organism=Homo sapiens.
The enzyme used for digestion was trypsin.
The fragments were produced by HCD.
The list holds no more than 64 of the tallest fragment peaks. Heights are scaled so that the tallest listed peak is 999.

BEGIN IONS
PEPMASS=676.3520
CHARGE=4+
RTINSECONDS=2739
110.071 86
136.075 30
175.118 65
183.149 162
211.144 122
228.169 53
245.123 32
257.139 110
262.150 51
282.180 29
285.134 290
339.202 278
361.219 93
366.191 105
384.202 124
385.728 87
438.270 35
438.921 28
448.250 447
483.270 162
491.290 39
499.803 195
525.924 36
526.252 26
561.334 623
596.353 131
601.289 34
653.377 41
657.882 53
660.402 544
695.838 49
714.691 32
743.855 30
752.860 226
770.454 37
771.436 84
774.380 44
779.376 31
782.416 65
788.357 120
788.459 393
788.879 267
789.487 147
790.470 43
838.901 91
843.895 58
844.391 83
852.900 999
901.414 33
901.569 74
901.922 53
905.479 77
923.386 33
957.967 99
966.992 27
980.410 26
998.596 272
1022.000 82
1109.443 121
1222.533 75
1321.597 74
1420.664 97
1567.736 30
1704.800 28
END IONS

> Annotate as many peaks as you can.
- 852.900: b15++
- 561.334: y5
- 660.402: y6
- 448.250: y4
- 788.459: y7
- 285.134: b2
- 339.202: int. PLQ
- 998.596: y9
- 752.860: b13++
- 499.803: y9++
- 483.270: b4
- 183.149: int. PL-CO
- 596.353: b5
- 384.202: b3
- 211.144: int. PL
- 257.139: a2
- 366.191: b3-H2O
- 957.967: b17++
- 361.219: y3
- 385.728: y7-H2O++
- 110.071: H immonium
- 771.436: y7-NH3
- 844.391: b15-NH3++
- 1022.000: b18++
- 782.416: b7
- 175.118: y1
- 843.895: b15-H2O++
- 262.150: y2
- 695.838: b12++
- 653.377: b6
- 491.290: y9-NH3++
- 770.454: y7-H2O
- 525.924: b14+++
- 438.270: int. PLQV
- 601.289: b16+++
- 714.691: b19+++
- 245.123: y2-NH3
- 779.376: b14-H2O++
- 743.855: b13-H2O++
- 136.075: Y immonium
- 1704.800: b15

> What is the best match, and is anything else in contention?
HFVVLGEYDRSSNAEPLQVLSVSR, near certain, 99%

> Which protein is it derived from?
Chymotrypsin-like protease CTRL-1 (CTRL, P40313), residues 83 to 106.